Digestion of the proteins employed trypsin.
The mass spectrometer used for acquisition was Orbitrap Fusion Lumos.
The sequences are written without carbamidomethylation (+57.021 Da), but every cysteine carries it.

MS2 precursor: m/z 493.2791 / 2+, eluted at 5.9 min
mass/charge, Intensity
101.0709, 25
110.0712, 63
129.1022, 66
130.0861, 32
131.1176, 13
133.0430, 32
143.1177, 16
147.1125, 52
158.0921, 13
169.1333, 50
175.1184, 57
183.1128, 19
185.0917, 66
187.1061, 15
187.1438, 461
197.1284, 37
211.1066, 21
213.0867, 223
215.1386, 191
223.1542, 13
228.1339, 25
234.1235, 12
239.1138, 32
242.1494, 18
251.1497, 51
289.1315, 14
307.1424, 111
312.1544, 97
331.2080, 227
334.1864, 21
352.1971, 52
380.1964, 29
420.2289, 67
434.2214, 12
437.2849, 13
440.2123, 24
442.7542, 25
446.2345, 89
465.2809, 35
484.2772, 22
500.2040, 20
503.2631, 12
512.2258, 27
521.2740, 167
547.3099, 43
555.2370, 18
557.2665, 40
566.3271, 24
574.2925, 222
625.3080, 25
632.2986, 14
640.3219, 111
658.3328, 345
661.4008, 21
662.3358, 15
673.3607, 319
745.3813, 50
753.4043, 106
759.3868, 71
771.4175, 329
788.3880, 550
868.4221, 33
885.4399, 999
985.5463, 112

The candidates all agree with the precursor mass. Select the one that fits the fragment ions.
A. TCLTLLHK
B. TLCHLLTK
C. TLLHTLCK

Pick C, TLLHTLCK.

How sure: secure, 99%
Assigned peaks: imm. H 110.0712, y1-18 129.1022, y1-17 130.0861, imm. C(cam) 133.0430, y1 147.1125, a2 187.1438, b2-18 197.1284, b2 215.1386, y2-18 289.1315, y2 307.1424, b6-18(2+) 331.2080, internal-LHT-18 334.1864, internal-LHT 352.1971, y3 420.2289, a4 437.2849, y7(2+) 442.7542, b4 465.2809, prec-18(2+) 484.2772, y4-18 503.2631, internal-HTLC 512.2258, y4 521.2740, b5 566.3271, y5-18 640.3219, y5 658.3328, b6-18 661.4008, y6-18 753.4043, y6 771.4175, prec 985.5463